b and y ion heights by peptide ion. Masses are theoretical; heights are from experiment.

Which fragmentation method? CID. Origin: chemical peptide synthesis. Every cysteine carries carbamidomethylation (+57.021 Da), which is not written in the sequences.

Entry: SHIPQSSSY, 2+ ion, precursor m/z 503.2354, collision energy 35
824.390;100 [b8]
781.373;6 [y7]
737.358;72 [b7]
668.289;43 [y6]
650.326;35 [b6]
571.236;4 [y5]
563.294;67 [b5]
443.177;41 [y4]
435.235;2 [b4]
412.698;30 [b8^2+]
369.182;2 [b7^2+]
356.145;18 [y3]
338.182;55 [b3]
269.113;70 [y2]
225.098;11 [b2]
182.081;55 [y1]

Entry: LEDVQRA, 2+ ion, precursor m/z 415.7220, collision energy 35
741.389;1 [b6]
717.353;6 [y6]
588.310;100 [y5]
585.288;1 [b5]
473.283;7 [y4]
457.229;4 [b4]
374.215;11 [y3]
371.198;23 [b6^2+]
359.180;6 [y6^2+]
358.161;14 [b3]
246.156;4 [y2]
243.134;38 [b2]

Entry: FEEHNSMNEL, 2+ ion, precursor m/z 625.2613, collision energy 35
1118.421;7 [b9]
989.378;28 [b8]
973.404;8 [y8]
875.335;24 [b7]
844.362;3 [y7]
744.295;3 [b6]
657.263;5 [b5]
593.260;14 [y5]
559.714;100 [b9^2+]
551.727;12 [y9^2+]
543.220;11 [b4]
506.228;5 [y4]
495.193;8 [b8^2+]
487.206;4 [y8^2+]
438.171;1 [b7^2+]
406.161;1 [b3]
375.187;9 [y3]
277.118;7 [b2]
261.145;4 [y2]

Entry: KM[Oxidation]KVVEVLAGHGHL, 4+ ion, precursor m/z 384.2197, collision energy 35
704.384;9 [y7]
633.355;9 [b12^2+]
604.845;3 [b11^2+]
602.369;9 [b5]
591.300;26 [y6]
565.819;6 [y11^2+]
536.315;9 [b10^2+]
520.263;23 [y5]
516.285;14 [y10^2+]
507.804;6 [b9^2+]
503.301;11 [b4]
472.286;23 [b8^2+]
469.259;60 [y13^3+]
468.259;100 [b13^3+]
466.751;51 [y9^2+]
463.241;51 [y4]
422.573;6 [b12^3+]
420.247;6 [y12^3+]
415.744;14 [b7^2+]
404.233;11 [b3]
403.566;11 [b11^3+]
402.230;46 [y8^2+]
377.549;9 [y11^3+]
366.210;20 [b6^2+]
357.879;9 [b10^3+]
352.696;40 [y7^2+]
344.526;26 [y10^3+]
326.182;29 [y3]
311.503;6 [y9^3+]
301.688;11 [b5^2+]
296.154;20 [y6^2+]
276.138;9 [b2]
269.161;9 [y2]
260.635;20 [y5^2+]
252.154;6 [b4^2+]
232.124;23 [y4^2+]
202.620;6 [b3^2+]
201.461;9 [b5^3+]
197.771;3 [y6^3+]
132.102;14 [y1]

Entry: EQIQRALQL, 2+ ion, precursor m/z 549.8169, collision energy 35
969.584;1 [y8]
967.532;3 [b8]
841.525;12 [y7]
839.473;32 [b7]
728.441;14 [y6]
726.389;7 [b6]
655.352;4 [b5]
600.383;19 [y5]
499.251;3 [b4]
484.270;100 [b8^2+]
444.282;6 [y4]
421.266;6 [y7^2+]
420.240;14 [b7^2+]
373.245;8 [y3]
371.193;4 [b3]
260.160;25 [y2]
258.108;5 [b2]

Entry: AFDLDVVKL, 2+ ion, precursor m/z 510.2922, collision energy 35
948.540;2 [y8]
888.483;41 [b8]
801.472;96 [y7]
760.388;100 [b7]
686.445;21 [y6]
661.319;22 [b6]
573.361;28 [y5]
562.251;13 [b5]
474.774;7 [y8^2+]
458.334;10 [y4]
447.224;11 [b4]
444.745;40 [b8^2+]
359.265;14 [y3]
334.140;23 [b3]
260.197;43 [y2]
229.670;2 [y4^2+]
219.113;27 [b2]